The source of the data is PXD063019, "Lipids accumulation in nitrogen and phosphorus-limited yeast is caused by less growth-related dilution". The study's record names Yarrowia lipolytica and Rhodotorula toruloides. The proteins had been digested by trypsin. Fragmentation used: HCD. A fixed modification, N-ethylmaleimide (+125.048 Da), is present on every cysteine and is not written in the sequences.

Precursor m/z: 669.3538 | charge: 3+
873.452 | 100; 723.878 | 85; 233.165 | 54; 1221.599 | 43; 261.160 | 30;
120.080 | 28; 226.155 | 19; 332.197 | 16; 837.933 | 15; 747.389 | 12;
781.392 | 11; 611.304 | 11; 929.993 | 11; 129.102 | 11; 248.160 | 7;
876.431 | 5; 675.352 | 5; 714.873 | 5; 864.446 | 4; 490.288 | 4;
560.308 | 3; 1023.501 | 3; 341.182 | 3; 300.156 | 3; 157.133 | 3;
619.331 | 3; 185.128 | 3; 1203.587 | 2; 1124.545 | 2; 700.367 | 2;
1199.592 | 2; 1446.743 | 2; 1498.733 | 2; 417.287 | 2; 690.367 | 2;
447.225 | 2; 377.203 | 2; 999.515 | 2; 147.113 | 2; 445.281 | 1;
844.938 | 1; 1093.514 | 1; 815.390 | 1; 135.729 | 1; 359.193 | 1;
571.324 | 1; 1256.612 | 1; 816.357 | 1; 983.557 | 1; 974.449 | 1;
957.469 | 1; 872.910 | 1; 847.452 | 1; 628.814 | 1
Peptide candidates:
1) FLALDPKPTFEGAELETK 99%
Chemical formula: C93H144N20O29 | Theoretical neutral mass: 2005.0408 Da | Share of listed intensity explained: 96% | Bond coverage: 17 of 17 | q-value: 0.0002 | Order not fixed by the main ion series: none
Peaks accounted for: 120.080 immonium F | 129.102 y1-H2O | 147.113 y1 | 157.133 internal-LA-CO | 185.128 internal-LA | 226.155 internal-PK | 233.165 a2 | 248.160 y2 | 261.160 b2 | 300.156 internal-ALD | 332.197 b3 | 341.182 internal-DPK | 359.193 y3-H2O | 377.203 y3 | 417.287 a4 | 445.281 b4 | 490.288 y4 | 560.308 b5 | 571.324 internal-PKPTF | 611.304 y11++ | 619.331 y5 | 675.352 y12++ | 690.367 y6 | 700.367 internal-PKPTFE | 714.873 y13-H2O++ | 723.878 y13++ | 747.389 y7 | 781.392 y14++ | 837.933 y15++ | 864.446 y16-H2O++ | 873.452 y16++ | 876.431 y8 | 929.993 y17++ | 983.557 b9 | 1023.501 y9 | 1124.545 y10 | 1203.587 y11-H2O | 1221.599 y11 | 1446.743 y13